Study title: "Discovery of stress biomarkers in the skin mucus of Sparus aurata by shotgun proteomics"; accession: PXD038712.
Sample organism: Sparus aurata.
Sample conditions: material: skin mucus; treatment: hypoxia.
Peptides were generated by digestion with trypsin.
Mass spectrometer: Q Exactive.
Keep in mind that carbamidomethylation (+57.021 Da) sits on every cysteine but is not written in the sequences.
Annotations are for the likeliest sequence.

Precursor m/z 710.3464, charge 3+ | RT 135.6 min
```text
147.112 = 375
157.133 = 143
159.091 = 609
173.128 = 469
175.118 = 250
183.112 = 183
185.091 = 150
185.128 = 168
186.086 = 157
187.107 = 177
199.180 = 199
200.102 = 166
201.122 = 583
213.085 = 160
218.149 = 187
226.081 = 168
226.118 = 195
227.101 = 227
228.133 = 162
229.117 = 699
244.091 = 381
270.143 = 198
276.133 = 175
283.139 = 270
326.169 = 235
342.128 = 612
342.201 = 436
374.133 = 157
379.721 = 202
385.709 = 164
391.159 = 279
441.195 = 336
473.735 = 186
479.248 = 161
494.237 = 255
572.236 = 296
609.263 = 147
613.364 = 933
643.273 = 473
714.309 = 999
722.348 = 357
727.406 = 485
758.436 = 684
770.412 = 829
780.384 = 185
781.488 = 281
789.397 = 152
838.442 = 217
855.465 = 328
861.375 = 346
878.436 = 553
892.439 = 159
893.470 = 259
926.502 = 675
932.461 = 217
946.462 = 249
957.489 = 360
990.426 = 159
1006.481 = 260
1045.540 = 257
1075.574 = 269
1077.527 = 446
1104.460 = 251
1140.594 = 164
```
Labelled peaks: y1 +K 147.112, y2 +A 218.149, y6 613.364, y7 +N 727.406, y8 +Q 855.465, y9 +A 926.502, y11 +DV 1140.594, b2 +DP 213.085, b3 +E 342.128, b4 +V 441.195, b5 +M 572.236, b6 +A 643.273, b7 +A 714.309, b8 +F 861.375, b10 +QD 1104.460, y2-NH3 201.122, y8-NH3 838.442, a2 185.091, internal IA-CO 157.133, internal IA 185.128, internal AN 186.086, internal AQ 200.102, internal PE 227.101, internal NI 228.133, internal EV 229.117, internal QD 244.091, internal FQ 276.133, internal NPA 283.139, internal PEV 326.169, internal FQD 391.159
Ranking:
1) DPEVMAAFQDVAQNPANIAK (0.99)
Chemical formula: C92H145N25O31S
Intensity explained: 52%
Bond coverage: 15 of 19
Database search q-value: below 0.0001
Source protein: ST13 Hsp70 interacting protein (st13, A0A671VZD4)
Location: 324-343
Residues whose order the peaks leave open: D1-P2, P15-I18